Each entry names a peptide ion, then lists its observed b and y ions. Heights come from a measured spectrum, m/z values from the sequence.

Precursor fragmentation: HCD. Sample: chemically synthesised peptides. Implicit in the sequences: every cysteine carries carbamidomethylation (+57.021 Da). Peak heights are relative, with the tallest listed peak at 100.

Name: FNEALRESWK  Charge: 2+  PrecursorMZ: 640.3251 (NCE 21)
```text
(147.113,80) <y1+>
(262.119,12) <b2+>
(333.192,37) <y2+>
(391.161,16) <b3+>
(420.224,49) <y3+>
(509.769,22) <y8++>
(566.791,23) <y9++>
(860.426,77) <b7+>
(889.489,18) <y7+>
(947.458,37) <b8+>
(1018.532,21) <y8+>
(1133.537,100) <b9+>
```

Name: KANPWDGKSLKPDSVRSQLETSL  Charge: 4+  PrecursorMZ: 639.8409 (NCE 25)
```text
(132.102,46) <y1+>
(200.139,2) <b2+>
(219.134,55) <y2+>
(314.182,4) <b3+>
(320.182,12) <y3+>
(449.224,2) <y4+>
(449.233,2) <b8++>
(549.291,2) <b10++>
(560.304,16) <y10++>
(593.988,3) <b16+++>
(613.338,22) <b11++>
(665.685,5) <b18+++>
(666.344,3) <y12++>
(703.380,16) <b19+++>
(712.341,12) <b6+>
(719.378,3) <b13++>
(746.394,89) <b20+++>
(780.077,100) <b21+++>
(809.087,88) <b22+++>
(810.087,26) <y22+++>
(830.449,4) <y15++>
(984.490,2) <b9+>
(1119.087,3) <b20++>
(1119.600,3) <y10+>
```

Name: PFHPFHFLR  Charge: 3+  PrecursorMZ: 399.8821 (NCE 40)
```text
(175.119,100) <y1+>
(218.139,4) <y3++>
(245.128,9) <b2+>
(286.669,28) <y4++>
(288.203,55) <y2+>
(360.203,6) <y5++>
(382.187,38) <b3+>
(408.729,4) <y6++>
(435.271,55) <y3+>
(572.330,48) <y4+>
(719.399,32) <y5+>
(816.452,76) <y6+>
```

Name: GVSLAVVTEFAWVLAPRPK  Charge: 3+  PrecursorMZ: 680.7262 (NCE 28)
```text
(157.097,3) <b2+>
(244.129,3) <b3+>
(244.166,2) <y2+>
(357.213,3) <b4+>
(400.267,9) <y3+>
(428.250,13) <b5+>
(497.319,34) <y4+>
(527.319,3) <b6+>
(568.357,13) <y5+>
(657.372,6) <y11++>
(707.896,13) <y12++>
(757.430,36) <y13++>
(780.509,8) <y7+>
(806.964,100) <y14++>
(899.025,3) <y16++>
(966.588,13) <y8+>
(1037.625,3) <y9+>
```

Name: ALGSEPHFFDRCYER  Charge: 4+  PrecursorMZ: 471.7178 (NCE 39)
```text
(175.119,48) <y1+>
(185.128,14) <b2+>
(242.150,2) <b3+>
(304.162,5) <y2+>
(392.182,26) <y5++>
(443.865,37) <y9+++>
(449.695,5) <y6++>
(467.225,7) <y3+>
(476.216,13) <y10+++>
(523.230,27) <y7++>
(548.240,4) <y12+++>
(551.254,1) <b10++>
(567.248,2) <y13+++>
(596.764,100) <y8++>
(627.255,17) <y4+>
(665.293,61) <y9++>
(713.820,87) <y10++>
(778.341,4) <y11++>
(783.357,6) <y5+>
(821.857,1) <y12++>
(850.368,7) <y13++>
(1045.452,1) <y7+>
```

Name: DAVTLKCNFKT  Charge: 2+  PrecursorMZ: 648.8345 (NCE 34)
```text
(120.066,5) <y1+>
(187.071,100) <b2+>
(248.160,30) <y2+>
(286.140,42) <b3+>
(387.187,36) <b4+>
(394.702,1) <b7++>
(395.229,7) <y3+>
(399.202,3) <y6++>
(455.744,8) <y7++>
(500.271,5) <b5+>
(506.268,20) <y8++>
(509.272,8) <y4+>
(555.802,13) <y9++>
(589.305,2) <b10++>
(591.321,4) <y10++>
(628.366,2) <b6+>
(669.302,22) <y5+>
(788.397,6) <b7+>
(797.397,30) <y6+>
(902.440,13) <b8+>
(910.482,22) <y7+>
(1011.529,36) <y8+>
(1049.508,7) <b9+>
(1110.598,5) <y9+>
```

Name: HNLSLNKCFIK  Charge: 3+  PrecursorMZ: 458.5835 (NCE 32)
```text
(147.113,100) <y1+>
(226.616,4) <b4++>
(252.109,90) <b2+>
(260.197,23) <y2+>
(284.152,1) <y4++>
(348.199,10) <y5++>
(365.193,50) <b3+>
(404.227,7) <b7++>
(405.221,11) <y6++>
(407.265,17) <y3+>
(452.225,70) <b4+>
(484.243,24) <b8++>
(505.279,9) <y8++>
(557.777,20) <b9++>
(561.821,6) <y9++>
(565.309,24) <b5+>
(567.296,62) <y4+>
(614.319,2) <b10++>
(618.842,8) <y10++>
(679.352,25) <b6+>
(695.391,29) <y5+>
(807.447,9) <b7+>
(809.434,29) <y6+>
(922.518,5) <y7+>
(1009.550,10) <y8+>
(1114.546,1) <b9+>
```

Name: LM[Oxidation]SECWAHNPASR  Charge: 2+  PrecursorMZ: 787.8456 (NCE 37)
```text
(175.119,20) <y1+>
(261.127,21) <b2+>
(262.151,10) <y2+>
(333.188,5) <y3+>
(341.175,8) <y6++>
(348.159,8) <b3+>
(376.694,3) <y7++>
(430.241,100) <y4+>
(469.733,5) <y8++>
(477.201,3) <b4+>
(544.284,65) <y5+>
(549.749,13) <y9++>
(573.229,4) <b9++>
(614.270,4) <y10++>
(657.786,12) <y11++>
(681.343,85) <y6+>
(731.304,2) <y12++>
(752.380,84) <y7+>
(938.459,47) <y8+>
(1098.490,42) <y9+>
(1145.450,2) <b9+>
(1227.532,14) <y10+>
(1314.564,45) <y11+>
```

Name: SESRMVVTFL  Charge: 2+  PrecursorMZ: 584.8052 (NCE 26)
```text
(132.102,18) <y1+>
(217.082,5) <b2+>
(279.170,57) <y2+>
(345.666,3) <b6++>
(380.218,10) <y3+>
(445.724,12) <b8++>
(479.286,3) <y4+>
(519.258,7) <b9++>
(591.255,3) <b5+>
(690.324,23) <b6+>
(789.392,67) <b7+>
(890.440,100) <b8+>
(952.528,5) <y8+>
(1037.508,41) <b9+>
```

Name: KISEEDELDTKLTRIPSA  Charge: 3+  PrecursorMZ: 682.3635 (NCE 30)
```text
(177.087,3) <y2+>
(242.186,14) <b2+>
(274.140,43) <y3+>
(329.218,3) <b3+>
(387.224,4) <y4+>
(443.279,13) <y8++>
(458.261,8) <b4+>
(493.803,46) <y9++>
(543.325,11) <y5+>
(551.317,7) <y10++>
(587.304,5) <b5+>
(607.859,10) <y11++>
(644.373,49) <y6+>
(672.380,10) <y12++>
(701.359,6) <b12++>
(702.330,11) <b6+>
(729.894,9) <y13++>
(751.883,4) <b13++>
(757.457,84) <y7+>
(794.415,13) <y14++>
(829.933,5) <b14++>
(831.373,14) <b7+>
(858.936,8) <y15++>
(885.552,16) <y8+>
(886.475,8) <b15++>
(902.452,100) <y16++>
(944.457,7) <b8+>
(958.994,36) <y17++>
(986.599,19) <y9+>
(1059.484,28) <b9+>
(1101.626,15) <y10+>
(1160.532,10) <b10+>
(1214.710,5) <y11+>
```

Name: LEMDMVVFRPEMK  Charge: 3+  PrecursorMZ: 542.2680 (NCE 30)
```text
(147.113,14) <y1+>
(243.134,61) <b2+>
(278.153,26) <y2+>
(453.747,9) <y7++>
(503.281,11) <y8++>
(504.249,12) <y4+>
(568.801,33) <y9++>
(626.315,34) <y10++>
(660.350,12) <y5+>
(691.835,100) <y11++>
(756.356,45) <y12++>
(807.418,48) <y6+>
(906.487,69) <y7+>
(1005.555,31) <y8+>
(1136.595,9) <y9+>
(1251.622,12) <y10+>
```

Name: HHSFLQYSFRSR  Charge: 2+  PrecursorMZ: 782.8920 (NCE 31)
```text
(175.119,16) <y1+>
(262.151,8) <y2+>
(275.125,79) <b2+>
(362.157,6) <b3+>
(418.252,3) <y3+>
(509.226,5) <b4+>
(622.310,7) <b5+>
(645.833,18) <y10++>
(652.353,5) <y5+>
(695.836,4) <b11++>
(714.363,100) <y11++>
(750.368,9) <b6+>
(815.416,5) <y6+>
(913.432,5) <b7+>
(943.474,8) <y7+>
(1056.558,5) <y8+>
(1203.627,11) <y9+>
(1290.659,33) <y10+>
(1390.665,3) <b11+>
(1427.718,3) <y11+>
```